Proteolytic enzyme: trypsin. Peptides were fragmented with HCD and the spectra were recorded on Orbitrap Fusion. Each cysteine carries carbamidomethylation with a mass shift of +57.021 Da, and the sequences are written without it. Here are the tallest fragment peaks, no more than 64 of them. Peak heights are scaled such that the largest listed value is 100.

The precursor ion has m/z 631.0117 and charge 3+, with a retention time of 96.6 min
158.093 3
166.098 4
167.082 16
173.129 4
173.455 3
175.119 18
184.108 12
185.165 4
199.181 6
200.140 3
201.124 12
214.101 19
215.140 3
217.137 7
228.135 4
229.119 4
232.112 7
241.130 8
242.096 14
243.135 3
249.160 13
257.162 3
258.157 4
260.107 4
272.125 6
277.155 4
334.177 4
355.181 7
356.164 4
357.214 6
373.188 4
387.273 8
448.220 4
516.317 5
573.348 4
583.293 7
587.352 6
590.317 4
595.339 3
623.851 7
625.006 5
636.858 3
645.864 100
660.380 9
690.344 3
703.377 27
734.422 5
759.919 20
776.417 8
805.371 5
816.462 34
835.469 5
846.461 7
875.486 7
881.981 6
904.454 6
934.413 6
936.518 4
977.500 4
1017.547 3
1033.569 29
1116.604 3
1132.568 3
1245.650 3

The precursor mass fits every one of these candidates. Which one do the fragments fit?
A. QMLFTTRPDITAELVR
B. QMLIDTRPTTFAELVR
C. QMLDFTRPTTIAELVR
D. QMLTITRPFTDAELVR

B

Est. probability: 99%
Assignments:
* 175.12 = y1 +R
* 387.27 = y3 +LV
* 516.32 = y4 +E
* 587.35 = y5 +A
* 734.42 = y6 +F
* 835.47 = y7 +T
* 936.52 = y8 +T
* 1033.57 = y9 +P
* 595.34 = y10²⁺ +R
* 645.86 = y11²⁺ +T
* 703.38 = y12²⁺ +D
* 759.92 = y13²⁺ +I
* 816.46 = y14²⁺ +L
* 881.98 = y15²⁺ +M
* 260.11 = b2 +QM
* 373.19 = b3 +L
* 158.09 = y1-NH3
* 257.16 = y2-NH3
* 636.86 = y11-H2O²⁺
* 242.10 = b2-H2O
* 355.18 = b3-H2O
* 356.16 = b3-NH3
* 583.29 = b5-H2O
* 232.11 = a2
* 625.01 = prec-H2O³⁺
* 201.12 = int. ID-CO
* 215.14 = int. EL-CO
* 229.12 = int. ID
* 243.14 = int. EL
* 258.16 = int. TR